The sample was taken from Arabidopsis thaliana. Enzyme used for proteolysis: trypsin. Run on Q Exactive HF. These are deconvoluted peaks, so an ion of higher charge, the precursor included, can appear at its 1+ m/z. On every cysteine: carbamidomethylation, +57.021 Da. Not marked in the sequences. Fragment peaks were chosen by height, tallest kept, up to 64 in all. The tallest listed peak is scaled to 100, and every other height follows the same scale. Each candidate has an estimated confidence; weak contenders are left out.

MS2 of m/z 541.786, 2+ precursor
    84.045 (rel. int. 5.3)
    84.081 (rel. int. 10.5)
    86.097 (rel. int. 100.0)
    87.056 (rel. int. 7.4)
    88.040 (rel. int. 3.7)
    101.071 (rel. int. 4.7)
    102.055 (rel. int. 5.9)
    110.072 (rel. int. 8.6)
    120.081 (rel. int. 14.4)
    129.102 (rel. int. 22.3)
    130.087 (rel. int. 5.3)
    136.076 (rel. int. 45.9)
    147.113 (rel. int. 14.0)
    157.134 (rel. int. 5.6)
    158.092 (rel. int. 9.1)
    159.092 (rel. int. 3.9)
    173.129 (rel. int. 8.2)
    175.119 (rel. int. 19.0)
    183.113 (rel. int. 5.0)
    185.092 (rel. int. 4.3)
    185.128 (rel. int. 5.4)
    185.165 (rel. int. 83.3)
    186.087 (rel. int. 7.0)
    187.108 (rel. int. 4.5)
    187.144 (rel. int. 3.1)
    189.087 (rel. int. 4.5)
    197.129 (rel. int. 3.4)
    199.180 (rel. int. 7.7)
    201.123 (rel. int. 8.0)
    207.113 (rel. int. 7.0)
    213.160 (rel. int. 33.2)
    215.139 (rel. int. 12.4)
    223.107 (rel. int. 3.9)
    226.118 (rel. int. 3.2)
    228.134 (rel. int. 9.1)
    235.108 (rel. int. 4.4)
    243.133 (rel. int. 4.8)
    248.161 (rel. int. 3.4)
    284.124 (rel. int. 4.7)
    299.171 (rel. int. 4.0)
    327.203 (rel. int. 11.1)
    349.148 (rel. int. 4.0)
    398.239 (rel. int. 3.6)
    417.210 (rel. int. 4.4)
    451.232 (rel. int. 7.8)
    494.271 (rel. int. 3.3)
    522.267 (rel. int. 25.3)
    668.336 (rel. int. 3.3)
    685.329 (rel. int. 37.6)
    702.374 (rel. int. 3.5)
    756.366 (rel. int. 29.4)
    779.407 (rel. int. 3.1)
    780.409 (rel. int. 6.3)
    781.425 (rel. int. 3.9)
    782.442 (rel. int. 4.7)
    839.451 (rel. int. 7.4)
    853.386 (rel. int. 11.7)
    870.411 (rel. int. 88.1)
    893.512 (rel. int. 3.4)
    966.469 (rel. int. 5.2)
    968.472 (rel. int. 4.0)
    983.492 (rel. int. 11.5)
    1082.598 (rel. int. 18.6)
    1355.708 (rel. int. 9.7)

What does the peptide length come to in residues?
Length: 9 residues.

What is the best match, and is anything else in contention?
VLNAYAFER (confidence 99%)

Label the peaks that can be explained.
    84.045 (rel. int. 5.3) [imm. E-H2O]
    84.081 (rel. int. 10.5) [unknown]
    86.097 (rel. int. 100.0) [imm. L/I]
    87.056 (rel. int. 7.4) [imm. N]
    88.040 (rel. int. 3.7) [unknown]
    101.071 (rel. int. 4.7) [unknown]
    102.055 (rel. int. 5.9) [imm. E]
    110.072 (rel. int. 8.6) [unknown]
    120.081 (rel. int. 14.4) [imm. F]
    129.102 (rel. int. 22.3) [unknown]
    130.087 (rel. int. 5.3) [unknown]
    136.076 (rel. int. 45.9) [imm. Y]
    147.113 (rel. int. 14.0) [unknown]
    157.134 (rel. int. 5.6) [unknown]
    158.092 (rel. int. 9.1) [y1-NH3]
    159.092 (rel. int. 3.9) [unknown]
    173.129 (rel. int. 8.2) [unknown]
    175.119 (rel. int. 19.0) [y1]
    183.113 (rel. int. 5.0) [unknown]
    185.092 (rel. int. 4.3) [unknown]
    185.128 (rel. int. 5.4) [unknown]
    185.165 (rel. int. 83.3) [a2]
    186.087 (rel. int. 7.0) [int(NA)]
    187.108 (rel. int. 4.5) [unknown]
    187.144 (rel. int. 3.1) [unknown]
    189.087 (rel. int. 4.5) [unknown]
    197.129 (rel. int. 3.4) [unknown]
    199.180 (rel. int. 7.7) [unknown]
    201.123 (rel. int. 8.0) [unknown]
    207.113 (rel. int. 7.0) [int(AY-CO)]
    213.160 (rel. int. 33.2) [b2]
    215.139 (rel. int. 12.4) [unknown]
    223.107 (rel. int. 3.9) [unknown]
    226.118 (rel. int. 3.2) [unknown]
    228.134 (rel. int. 9.1) [int(LN)]
    235.108 (rel. int. 4.4) [int(AY)]
    243.133 (rel. int. 4.8) [unknown]
    248.161 (rel. int. 3.4) [unknown]
    284.124 (rel. int. 4.7) [unknown]
    299.171 (rel. int. 4.0) [int(LNA)]
    327.203 (rel. int. 11.1) [b3]
    349.148 (rel. int. 4.0) [int(NAY)]
    398.239 (rel. int. 3.6) [b4]
    417.210 (rel. int. 4.4) [unknown]
    451.232 (rel. int. 7.8) [y3]
    494.271 (rel. int. 3.3) [unknown]
    522.267 (rel. int. 25.3) [y4]
    668.336 (rel. int. 3.3) [unknown]
    685.329 (rel. int. 37.6) [y5]
    702.374 (rel. int. 3.5) [unknown]
    756.366 (rel. int. 29.4) [y6]
    779.407 (rel. int. 3.1) [b7]
    780.409 (rel. int. 6.3) [unknown]
    781.425 (rel. int. 3.9) [unknown]
    782.442 (rel. int. 4.7) [unknown]
    839.451 (rel. int. 7.4) [unknown]
    853.386 (rel. int. 11.7) [y7-NH3]
    870.411 (rel. int. 88.1) [y7]
    893.512 (rel. int. 3.4) [unknown]
    966.469 (rel. int. 5.2) [y8-NH3]
    968.472 (rel. int. 4.0) [unknown]
    983.492 (rel. int. 11.5) [y8]
    1082.598 (rel. int. 18.6) [unknown]
    1355.708 (rel. int. 9.7) [unknown]

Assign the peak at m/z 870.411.
Peak at m/z 870.411, assigned y7: the last 7 residues (NAYAFER), charge 1+.